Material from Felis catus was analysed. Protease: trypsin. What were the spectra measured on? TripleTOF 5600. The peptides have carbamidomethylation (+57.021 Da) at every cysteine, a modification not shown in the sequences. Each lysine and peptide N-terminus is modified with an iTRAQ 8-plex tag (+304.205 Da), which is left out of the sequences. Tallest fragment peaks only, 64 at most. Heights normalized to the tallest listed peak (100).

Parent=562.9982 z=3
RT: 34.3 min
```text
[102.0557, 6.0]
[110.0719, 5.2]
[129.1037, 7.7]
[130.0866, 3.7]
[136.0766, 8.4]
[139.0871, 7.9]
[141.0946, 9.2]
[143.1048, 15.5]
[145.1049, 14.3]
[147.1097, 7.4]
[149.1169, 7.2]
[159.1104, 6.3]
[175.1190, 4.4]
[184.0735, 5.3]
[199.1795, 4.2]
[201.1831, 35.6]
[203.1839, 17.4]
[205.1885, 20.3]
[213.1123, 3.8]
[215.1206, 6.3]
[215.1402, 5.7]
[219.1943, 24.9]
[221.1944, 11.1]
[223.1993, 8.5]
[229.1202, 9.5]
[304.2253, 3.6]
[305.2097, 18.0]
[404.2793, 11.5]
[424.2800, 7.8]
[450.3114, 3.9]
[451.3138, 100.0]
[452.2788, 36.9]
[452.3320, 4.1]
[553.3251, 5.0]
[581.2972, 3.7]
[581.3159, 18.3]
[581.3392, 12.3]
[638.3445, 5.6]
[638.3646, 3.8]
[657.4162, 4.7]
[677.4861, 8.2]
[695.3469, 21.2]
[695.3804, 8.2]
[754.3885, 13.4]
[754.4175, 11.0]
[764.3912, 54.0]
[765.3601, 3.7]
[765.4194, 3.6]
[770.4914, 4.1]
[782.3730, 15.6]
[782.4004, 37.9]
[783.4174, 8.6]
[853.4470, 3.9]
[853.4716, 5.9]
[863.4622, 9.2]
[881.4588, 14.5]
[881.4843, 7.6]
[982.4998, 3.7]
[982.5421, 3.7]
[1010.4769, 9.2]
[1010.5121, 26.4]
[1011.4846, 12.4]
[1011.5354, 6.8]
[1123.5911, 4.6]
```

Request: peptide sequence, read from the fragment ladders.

A neutral mass of 1685.973 Da follows from the precursor at m/z 562.9982 with charge 3+.

Here is the b series, read from the N-terminus and starting from a proton (1.007):
b1 452.2788: +451.2715 = F with the terminal +304.21
b2 581.3159: +129.0371 = E
b3 638.3445: +57.0286 = G
b4 695.3804: +57.0359 = G
b5 782.4004: +87.0200 = S
b6 881.4588: +99.0584 = V
b7 1010.5121: +129.0533 = E
b8 1123.5911: +113.0790 = L/I
End of the b ladder to MH+ - H2O: 545.38 = a gap that may be K(+304.21) + L/I (this step gives no order)

So far the sequence reads FEGGSVEL<545.38>, with masses in place of the unread parts. Any L could be I.

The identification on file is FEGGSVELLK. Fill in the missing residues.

545.38 Da is LK[+304.2054], whose residues add up to 545.384.
Peptide mass: 1685.981 Da (calculated).

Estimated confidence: secure, 99%
Annotation: 451.31 (y1), 677.49 (y3), 452.28 (b1), 581.32 (b2), 638.34 (b3), 695.38 (b4), 782.40 (b5), 881.46 (b6), 1010.51 (b7), 1123.59 (b8), 764.39 (b5-H2O), 863.46 (b6-H2O), 424.28 (a1), 553.33 (a2), 853.47 (a6), 229.12 (int VE), 102.06 (imm E), 305.21 (intact tag)